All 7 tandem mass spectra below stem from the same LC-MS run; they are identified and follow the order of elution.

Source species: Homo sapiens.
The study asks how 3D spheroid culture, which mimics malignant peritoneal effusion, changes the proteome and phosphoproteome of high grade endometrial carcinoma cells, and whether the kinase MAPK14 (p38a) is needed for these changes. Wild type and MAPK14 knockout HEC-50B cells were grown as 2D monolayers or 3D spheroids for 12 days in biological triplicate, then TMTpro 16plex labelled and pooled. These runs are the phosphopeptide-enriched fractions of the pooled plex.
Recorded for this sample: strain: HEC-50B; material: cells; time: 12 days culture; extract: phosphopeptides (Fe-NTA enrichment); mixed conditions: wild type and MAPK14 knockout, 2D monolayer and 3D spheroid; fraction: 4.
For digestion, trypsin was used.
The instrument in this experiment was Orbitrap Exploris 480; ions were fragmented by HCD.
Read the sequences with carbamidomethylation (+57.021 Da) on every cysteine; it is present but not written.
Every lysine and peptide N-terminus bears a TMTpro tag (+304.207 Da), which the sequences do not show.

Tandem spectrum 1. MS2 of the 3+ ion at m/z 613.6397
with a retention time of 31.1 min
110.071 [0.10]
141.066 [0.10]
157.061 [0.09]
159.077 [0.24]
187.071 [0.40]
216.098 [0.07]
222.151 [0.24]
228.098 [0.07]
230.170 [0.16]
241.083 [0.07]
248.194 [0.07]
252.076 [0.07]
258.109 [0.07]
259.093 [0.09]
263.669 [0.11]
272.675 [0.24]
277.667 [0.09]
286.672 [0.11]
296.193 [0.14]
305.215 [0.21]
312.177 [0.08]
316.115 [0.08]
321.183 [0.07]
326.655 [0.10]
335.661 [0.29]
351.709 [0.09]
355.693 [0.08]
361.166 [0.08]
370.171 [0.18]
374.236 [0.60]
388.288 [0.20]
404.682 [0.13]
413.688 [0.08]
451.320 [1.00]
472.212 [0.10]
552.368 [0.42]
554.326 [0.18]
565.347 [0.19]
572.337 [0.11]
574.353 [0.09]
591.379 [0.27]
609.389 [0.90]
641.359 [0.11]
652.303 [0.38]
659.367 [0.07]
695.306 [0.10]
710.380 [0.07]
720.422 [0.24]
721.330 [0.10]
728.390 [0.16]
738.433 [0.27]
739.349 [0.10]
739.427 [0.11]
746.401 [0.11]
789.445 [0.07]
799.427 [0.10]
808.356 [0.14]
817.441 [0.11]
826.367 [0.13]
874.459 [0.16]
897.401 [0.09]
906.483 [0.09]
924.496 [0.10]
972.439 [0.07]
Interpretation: S(+79.97)PTSSAGEEGTK
How sure: very strong, 99%
Bonds covered: 7 of 11; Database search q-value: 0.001; Source protein: Microtubule cross-linking factor 2 (MTCL2, O94964)
Interpreted peaks: y1 = 451.320 | y2 = 552.368 | y3 = 609.389 | y4 = 738.433 | y6 = 924.496 | b1 = 472.212 | b7 = 972.439 | y3-H2O = 591.379 | y3-H2O^2 = 296.193 | y4-H2O = 720.422 | y6-H2O = 906.483 | b3-H3PO4 = 572.337 | b3-H2O = 652.303 | b4-H3PO4 = 659.367 | b5-H3PO4 = 746.401 | b5-H2O = 826.367 | b6-H3PO4 = 817.441 | b6-H2O = 897.401 | b7-H3PO4 = 874.459 | SA-H2O internal = 141.066 | SA internal = 159.077 | GE internal = 187.071 | SAG internal = 216.098 | EE-H2O internal = 241.083 | AGE internal = 258.109 | EE internal = 259.093 | GEE internal = 316.115 | cleaved tag = 305.215

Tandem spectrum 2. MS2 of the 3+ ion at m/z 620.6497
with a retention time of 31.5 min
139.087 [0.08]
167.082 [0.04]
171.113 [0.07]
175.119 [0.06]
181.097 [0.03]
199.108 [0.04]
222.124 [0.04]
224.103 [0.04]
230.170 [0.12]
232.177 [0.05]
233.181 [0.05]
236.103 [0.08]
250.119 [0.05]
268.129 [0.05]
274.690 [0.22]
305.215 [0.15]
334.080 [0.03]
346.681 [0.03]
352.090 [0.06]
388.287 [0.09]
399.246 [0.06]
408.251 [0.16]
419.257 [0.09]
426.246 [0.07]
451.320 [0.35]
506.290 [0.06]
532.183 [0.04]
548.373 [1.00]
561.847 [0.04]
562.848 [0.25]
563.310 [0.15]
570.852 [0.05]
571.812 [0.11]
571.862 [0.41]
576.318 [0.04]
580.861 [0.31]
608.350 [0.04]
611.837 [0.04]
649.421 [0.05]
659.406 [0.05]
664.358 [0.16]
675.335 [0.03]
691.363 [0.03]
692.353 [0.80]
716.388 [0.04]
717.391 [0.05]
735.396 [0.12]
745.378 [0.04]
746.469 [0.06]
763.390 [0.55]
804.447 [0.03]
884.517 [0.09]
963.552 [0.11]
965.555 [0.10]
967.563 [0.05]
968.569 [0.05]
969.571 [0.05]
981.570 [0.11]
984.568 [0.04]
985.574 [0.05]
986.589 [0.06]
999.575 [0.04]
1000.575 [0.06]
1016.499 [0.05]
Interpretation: NSGEAPSS(+79.97)PTPK
How sure: strong, 95%
Lower-ranked matches: NSGEAPS(+79.97)SPTPK, very weak, 5%
Bonds covered: 9 of 11; Source protein: DNA ligase 3 (LIG3, P49916)
Interpreted peaks for the leading candidate: y1 = 451.320 | y2 = 548.373 | y2^2 = 274.690 | y3 = 649.421 | y4 = 746.469 | b1 = 419.257 | b2 = 506.290 | b3 = 563.310 | b4 = 692.353 | b5 = 763.390 | y5-H3PO4^2 = 408.251 | y7-H3PO4 = 999.575 | b5-H2O = 745.378 | b8-H3PO4 = 1016.499 | a4 = 664.358 | a5 = 735.396 | PT-CO internal = 171.113 | PT-H2O internal = 181.097 | PT internal = 199.108 | PSS(+79.97)-H2O internal = 334.080 | PSS(+79.97) internal = 352.090 | cleaved tag = 305.215

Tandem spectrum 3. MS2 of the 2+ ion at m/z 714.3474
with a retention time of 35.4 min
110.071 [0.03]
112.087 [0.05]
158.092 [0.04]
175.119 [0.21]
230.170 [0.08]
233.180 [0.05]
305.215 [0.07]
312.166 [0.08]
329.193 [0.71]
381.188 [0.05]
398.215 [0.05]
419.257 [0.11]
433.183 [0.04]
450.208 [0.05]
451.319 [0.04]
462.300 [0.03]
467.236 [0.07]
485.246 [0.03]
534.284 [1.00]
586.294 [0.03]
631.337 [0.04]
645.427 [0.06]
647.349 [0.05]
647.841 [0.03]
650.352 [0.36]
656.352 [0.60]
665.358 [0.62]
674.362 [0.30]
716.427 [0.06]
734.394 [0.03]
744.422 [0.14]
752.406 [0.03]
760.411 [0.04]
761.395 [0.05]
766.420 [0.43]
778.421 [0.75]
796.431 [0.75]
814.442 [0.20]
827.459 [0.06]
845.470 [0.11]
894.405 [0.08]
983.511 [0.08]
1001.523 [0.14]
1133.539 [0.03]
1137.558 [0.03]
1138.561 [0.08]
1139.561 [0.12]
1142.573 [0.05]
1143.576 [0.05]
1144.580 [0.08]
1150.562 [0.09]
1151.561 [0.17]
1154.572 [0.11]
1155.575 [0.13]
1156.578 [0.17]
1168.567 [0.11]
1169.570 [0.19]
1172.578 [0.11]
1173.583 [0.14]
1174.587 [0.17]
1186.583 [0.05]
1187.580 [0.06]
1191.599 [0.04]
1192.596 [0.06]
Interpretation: NDPLTSS(+79.97)PGR
How sure: very strong, 98%
Bonds covered: 7 of 9; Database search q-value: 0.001; Source protein: DNA replication licensing factor MCM2 (MCM2, P49736)
Interpreted peaks: y1 = 175.119 | y3 = 329.193 | y8 = 894.405 | b1 = 419.257 | b2 = 534.284 | b3 = 631.337 | b4 = 744.422 | b5 = 845.470 | y1-NH3 = 158.092 | y3-NH3 = 312.166 | y4-H3PO4 = 398.215 | y5-H3PO4 = 485.246 | y6-H3PO4 = 586.294 | y8-H3PO4 = 796.431 | b5-H2O = 827.459 | b7-H3PO4 = 1001.523 | a4 = 716.427 | precursor-H3PO4^2 = 665.358 | imm(R-NH3) = 112.087 | cleaved tag = 305.215

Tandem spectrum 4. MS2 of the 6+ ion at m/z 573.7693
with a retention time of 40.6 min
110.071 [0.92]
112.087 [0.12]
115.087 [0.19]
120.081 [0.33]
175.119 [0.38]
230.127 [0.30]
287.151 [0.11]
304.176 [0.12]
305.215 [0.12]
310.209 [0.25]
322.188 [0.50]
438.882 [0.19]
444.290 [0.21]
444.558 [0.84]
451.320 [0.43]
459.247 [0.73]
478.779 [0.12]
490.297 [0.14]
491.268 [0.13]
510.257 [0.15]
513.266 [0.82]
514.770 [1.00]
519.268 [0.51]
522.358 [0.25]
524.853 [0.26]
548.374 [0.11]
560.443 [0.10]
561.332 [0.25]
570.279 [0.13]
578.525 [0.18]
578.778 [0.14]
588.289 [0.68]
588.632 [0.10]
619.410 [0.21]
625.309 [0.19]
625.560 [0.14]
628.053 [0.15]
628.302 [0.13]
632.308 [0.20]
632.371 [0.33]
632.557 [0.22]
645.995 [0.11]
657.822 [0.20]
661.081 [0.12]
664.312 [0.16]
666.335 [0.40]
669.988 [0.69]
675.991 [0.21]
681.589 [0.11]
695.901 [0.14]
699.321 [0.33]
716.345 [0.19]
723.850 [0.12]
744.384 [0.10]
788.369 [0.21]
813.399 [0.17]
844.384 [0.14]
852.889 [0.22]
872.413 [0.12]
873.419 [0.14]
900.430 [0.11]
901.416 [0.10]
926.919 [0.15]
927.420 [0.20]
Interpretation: RPPEEDFRHS(+79.97)PEEDFRQSPQEHFR at M+1
How sure: very strong, 99%
Bonds covered: 13 of 23; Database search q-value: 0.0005; Source protein: RNA-binding protein 12B (RBM12B, Q8IXT5)
Interpreted peaks: y1 = 175.119 | y2 = 322.188 | y3 = 459.247 | y3^2 = 230.127 | y4 = 588.289 | y5 = 716.345 | y6 = 813.399 | y7 = 900.430 | y10^2 = 666.335 | y10^3 = 444.558 | y11^2 = 723.850 | y12^2 = 788.369 | y13^2 = 852.889 | y14^2 = 901.416 | b6^2 = 514.770 | y2-H2O = 304.176 | y4-H2O = 570.279 | y5-NH3 = 699.321 | y10-NH3^2 = 657.822 | y13-NH3^2 = 844.384 | FRQS internal = 519.268 | imm(H) = 110.071 | imm(R-NH3) = 112.087 | imm(F) = 120.081 | cleaved tag = 305.215

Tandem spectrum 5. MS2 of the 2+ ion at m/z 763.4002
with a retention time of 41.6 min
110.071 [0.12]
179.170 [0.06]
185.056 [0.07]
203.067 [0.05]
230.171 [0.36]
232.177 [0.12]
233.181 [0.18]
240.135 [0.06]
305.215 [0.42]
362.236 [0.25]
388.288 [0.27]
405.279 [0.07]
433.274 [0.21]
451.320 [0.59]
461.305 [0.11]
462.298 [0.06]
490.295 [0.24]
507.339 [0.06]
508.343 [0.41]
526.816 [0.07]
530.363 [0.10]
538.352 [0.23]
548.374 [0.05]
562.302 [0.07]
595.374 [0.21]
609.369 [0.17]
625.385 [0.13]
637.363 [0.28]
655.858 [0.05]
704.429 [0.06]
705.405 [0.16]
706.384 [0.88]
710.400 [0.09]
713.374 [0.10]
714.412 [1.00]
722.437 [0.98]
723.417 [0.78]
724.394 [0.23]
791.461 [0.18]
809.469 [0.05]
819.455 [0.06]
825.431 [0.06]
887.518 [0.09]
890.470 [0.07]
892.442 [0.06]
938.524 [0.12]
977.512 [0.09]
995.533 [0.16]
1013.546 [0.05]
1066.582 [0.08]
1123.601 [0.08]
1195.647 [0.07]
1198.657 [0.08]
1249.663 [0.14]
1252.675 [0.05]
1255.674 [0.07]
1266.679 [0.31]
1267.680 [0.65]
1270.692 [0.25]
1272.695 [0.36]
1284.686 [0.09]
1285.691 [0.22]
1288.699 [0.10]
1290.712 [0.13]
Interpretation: GAGFS(+79.97)PSSK
How sure: very strong, 99%
Bonds covered: 8 of 8; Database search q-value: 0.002; Source protein: 182 kDa tankyrase-1-binding protein (TNKS1BP1, Q9C0C2)
Interpreted peaks: y1 = 451.320 | y2 = 538.352 | y3 = 625.385 | y4 = 722.437 | b1 = 362.236 | b2 = 433.274 | b3 = 490.295 | b4 = 637.363 | y4-H2O = 704.429 | y4-NH3 = 705.405 | y5-H3PO4 = 791.461 | y6-H3PO4 = 938.524 | y8-H3PO4 = 1066.582 | b5-H3PO4 = 706.384 | b7-H3PO4 = 890.470 | a2 = 405.279 | a3 = 462.298 | a4 = 609.369 | precursor-H3PO4^2 = 714.412 | cleaved tag = 305.215

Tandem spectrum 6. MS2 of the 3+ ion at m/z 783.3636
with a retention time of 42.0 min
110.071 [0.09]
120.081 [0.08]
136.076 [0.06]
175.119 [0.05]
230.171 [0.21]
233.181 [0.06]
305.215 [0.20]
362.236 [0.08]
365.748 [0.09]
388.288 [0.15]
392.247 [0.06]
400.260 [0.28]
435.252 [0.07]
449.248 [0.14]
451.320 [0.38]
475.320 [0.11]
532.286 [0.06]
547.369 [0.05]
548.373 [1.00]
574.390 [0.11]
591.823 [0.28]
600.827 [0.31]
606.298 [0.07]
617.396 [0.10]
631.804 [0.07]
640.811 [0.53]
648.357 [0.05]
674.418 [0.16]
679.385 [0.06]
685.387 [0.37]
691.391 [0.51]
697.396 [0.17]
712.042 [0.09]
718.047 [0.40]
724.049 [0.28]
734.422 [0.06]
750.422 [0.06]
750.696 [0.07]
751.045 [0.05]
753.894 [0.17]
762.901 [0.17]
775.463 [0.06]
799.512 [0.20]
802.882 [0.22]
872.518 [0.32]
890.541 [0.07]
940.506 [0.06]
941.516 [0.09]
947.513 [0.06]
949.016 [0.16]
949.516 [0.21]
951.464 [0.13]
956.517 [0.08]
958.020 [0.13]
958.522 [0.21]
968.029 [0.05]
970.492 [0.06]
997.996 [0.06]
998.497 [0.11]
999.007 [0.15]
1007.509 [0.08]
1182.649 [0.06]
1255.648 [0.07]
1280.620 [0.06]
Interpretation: GIVRS(+79.97)PCGS(+79.97)PTGS(+79.97)PK
How sure: very strong, 98%
Bonds covered: 9 of 14; Source protein: E3 ubiquitin-protein ligase CBL-B (CBLB, Q13191)
Interpreted peaks: y1 = 451.320 | y2 = 548.373 | y6 = 970.492 | b1 = 362.236 | b2 = 475.320 | b3 = 574.390 | b4^2 = 365.748 | b5^2 = 449.248 | b8^2 = 606.298 | y3-H3PO4 = 617.396 | y4-H3PO4 = 674.418 | y5-H3PO4 = 775.463 | y6-H3PO4 = 872.518 | b5-H3PO4 = 799.512 | b5-H3PO4^2 = 400.260 | b9-H3PO4 = 1280.620 | b9-H3PO4^2 = 640.811 | cleaved tag = 305.215

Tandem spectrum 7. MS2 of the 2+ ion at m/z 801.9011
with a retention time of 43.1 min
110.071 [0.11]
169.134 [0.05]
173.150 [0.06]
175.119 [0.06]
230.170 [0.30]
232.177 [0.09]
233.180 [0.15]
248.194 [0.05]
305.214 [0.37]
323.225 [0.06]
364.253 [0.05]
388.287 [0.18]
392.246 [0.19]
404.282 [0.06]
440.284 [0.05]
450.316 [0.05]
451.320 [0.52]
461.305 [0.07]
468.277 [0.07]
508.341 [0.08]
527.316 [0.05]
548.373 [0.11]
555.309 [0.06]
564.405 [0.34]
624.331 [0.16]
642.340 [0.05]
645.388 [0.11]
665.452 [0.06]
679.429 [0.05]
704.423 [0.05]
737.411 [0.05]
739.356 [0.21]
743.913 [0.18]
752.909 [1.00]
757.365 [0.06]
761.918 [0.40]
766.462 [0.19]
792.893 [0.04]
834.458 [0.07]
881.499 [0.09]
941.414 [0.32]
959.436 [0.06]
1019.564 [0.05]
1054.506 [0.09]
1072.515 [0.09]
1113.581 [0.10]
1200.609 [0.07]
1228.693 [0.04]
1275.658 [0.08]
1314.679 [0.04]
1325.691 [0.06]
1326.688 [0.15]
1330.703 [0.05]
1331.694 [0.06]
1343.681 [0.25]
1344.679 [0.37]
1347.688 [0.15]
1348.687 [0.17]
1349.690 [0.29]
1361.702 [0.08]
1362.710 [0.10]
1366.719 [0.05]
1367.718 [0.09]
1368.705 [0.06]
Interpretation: SYS(+79.97)DSDLK
How sure: strong, 85%
Lower-ranked matches: SYSDS(+79.97)DLK, very weak, 15%
Bonds covered: 6 of 7; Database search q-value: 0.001; Source protein: Protein tyrosine phosphatase domain-containing protein 1 (PTPDC1, A2A3K4)
Interpreted peaks for the leading candidate: y1 = 451.320 | y2 = 564.405 | y3 = 679.429 | y4 = 766.462 | b1 = 392.246 | b2 = 555.309 | y7-H3PO4 = 1113.581 | b3-H3PO4 = 624.331 | b4-H3PO4 = 739.356 | b6-H3PO4 = 941.414 | b7-H3PO4 = 1054.506 | a1 = 364.253 | a2 = 527.316 | precursor-H3PO4^2 = 752.909 | precursor-H2O^2 = 792.893 | cleaved tag = 305.214